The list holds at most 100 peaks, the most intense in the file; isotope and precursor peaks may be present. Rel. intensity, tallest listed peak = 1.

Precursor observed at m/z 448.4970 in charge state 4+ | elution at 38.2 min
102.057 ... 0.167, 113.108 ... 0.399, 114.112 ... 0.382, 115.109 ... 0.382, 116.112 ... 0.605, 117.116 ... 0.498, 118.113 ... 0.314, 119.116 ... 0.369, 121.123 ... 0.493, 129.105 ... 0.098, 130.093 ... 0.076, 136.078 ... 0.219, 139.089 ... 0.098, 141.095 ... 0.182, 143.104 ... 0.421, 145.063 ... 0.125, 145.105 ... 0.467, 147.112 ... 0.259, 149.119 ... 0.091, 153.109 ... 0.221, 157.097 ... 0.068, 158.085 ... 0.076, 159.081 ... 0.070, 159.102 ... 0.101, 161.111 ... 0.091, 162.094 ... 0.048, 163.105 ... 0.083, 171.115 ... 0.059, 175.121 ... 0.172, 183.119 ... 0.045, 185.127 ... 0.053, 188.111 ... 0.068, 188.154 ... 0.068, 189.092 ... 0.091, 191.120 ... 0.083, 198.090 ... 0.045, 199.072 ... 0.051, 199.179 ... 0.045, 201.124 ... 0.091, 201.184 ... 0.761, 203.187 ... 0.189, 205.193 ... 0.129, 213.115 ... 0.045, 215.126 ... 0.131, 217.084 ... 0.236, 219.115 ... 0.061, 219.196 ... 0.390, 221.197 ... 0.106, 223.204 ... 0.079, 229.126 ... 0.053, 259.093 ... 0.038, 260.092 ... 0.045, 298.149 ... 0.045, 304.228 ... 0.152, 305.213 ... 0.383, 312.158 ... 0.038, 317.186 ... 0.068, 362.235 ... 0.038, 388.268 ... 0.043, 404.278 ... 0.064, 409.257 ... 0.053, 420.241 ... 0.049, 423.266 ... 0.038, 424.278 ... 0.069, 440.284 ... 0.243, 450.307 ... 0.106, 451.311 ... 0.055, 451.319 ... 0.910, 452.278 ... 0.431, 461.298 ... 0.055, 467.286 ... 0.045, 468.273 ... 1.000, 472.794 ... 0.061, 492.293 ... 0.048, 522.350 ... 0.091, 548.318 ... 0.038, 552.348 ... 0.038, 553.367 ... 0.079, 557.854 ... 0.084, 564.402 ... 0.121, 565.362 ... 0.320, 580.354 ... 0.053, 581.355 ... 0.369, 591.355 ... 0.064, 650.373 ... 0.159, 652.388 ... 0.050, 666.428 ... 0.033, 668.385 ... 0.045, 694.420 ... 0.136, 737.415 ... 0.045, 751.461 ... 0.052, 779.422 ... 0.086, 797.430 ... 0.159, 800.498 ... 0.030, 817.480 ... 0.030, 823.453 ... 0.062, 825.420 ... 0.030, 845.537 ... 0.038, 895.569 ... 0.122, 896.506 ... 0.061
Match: [+304.2054]-YLSEVASGDNK[+304.2054] 0.99
Mods: an iTRAQ 8-plex tag on the N-terminus and an iTRAQ 8-plex tag on K11
Calculated monoisotopic mass: 1789.9672 Da
Error: -4.6 ppm
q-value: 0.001
Protein's organism: Homo sapiens
Observed mass: 1789.959 Da
Order not shown by the fragments: A6-S7, G8-D9
Assignments:
mz,ion
113.108,tag reporter
114.112,tag reporter
115.109,tag reporter
116.112,tag reporter
117.116,tag reporter
118.113,tag reporter
119.116,tag reporter
121.123,tag reporter
136.078,Imm-Y
305.213,intact tag
440.284,a1+
451.319,y1+
468.273,b1+
553.367,a2+
565.362,y2+
581.355,b2+
650.373,b3-H2O+
668.385,b3+
737.415,y4+
779.422,b4-H2O+
797.430,b4+
896.506,b5+

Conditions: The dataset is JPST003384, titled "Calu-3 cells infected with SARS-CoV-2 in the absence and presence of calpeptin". Sample organism: Homo sapiens. Cell lysate proteins digested and fractionated (apparently cation exchange, CEX fractions); 85 min LC gradient on a TripleTOF 5600. Conditions of this sample: strain: Calu-3; material: cells. The proteins were cleaved with trypsin. Which instrument? TripleTOF 5600.